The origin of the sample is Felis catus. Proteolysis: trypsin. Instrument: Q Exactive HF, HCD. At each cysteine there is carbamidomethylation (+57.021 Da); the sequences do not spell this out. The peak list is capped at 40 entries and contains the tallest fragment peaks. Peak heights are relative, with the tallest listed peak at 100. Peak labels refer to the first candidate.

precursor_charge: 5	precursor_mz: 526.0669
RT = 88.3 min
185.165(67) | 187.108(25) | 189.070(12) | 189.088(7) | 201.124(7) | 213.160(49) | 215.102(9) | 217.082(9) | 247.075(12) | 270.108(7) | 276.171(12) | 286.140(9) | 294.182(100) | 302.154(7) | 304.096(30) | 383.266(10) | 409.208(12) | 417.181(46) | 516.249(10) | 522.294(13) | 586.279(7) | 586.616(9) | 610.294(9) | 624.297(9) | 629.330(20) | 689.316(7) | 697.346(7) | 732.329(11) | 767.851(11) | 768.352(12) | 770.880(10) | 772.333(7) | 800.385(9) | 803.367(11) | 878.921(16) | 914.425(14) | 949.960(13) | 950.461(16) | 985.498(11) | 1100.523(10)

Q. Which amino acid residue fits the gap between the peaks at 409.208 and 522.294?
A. Delta = 113.086; match: leucine or isoleucine (L/I) (residue mass 113.084).

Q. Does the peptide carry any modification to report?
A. Negative.

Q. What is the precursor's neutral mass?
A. Neutral mass: 2625.298 Da; formula: (m/z − 1.00728) × 5.

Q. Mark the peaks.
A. 294.182 (y2); 409.208 (y3); 522.294 (y4); 800.385 (y6); 985.498 (y8); 1100.523 (y9); 697.346 (y11++); 770.880 (y12++); 878.921 (y14++); 586.279 (y14+++); 914.425 (y15++); 949.960 (y16++); 213.160 (b2); 383.266 (b4); 629.330 (b6); 276.171 (y2-H2O); 185.165 (a2); 187.108 (int. DV-CO); 189.070 (int. GM); 189.088 (int. SE-CO); 215.102 (int. DV); 217.082 (int. SE); 247.075 (int. MD); 286.140 (int. DVA); 302.154 (int. IGM); 304.096 (int. GMD); 417.181 (int. IGMD); 586.616 (y14+++ isotope); 950.461 (y16++ isotope)

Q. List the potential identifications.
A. IVIGMDVAASEFHRDGKYDLDFK
Probability correct: 0.99

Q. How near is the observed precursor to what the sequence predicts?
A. The error is +3.2 ppm relative to the theoretical m/z of 526.0652.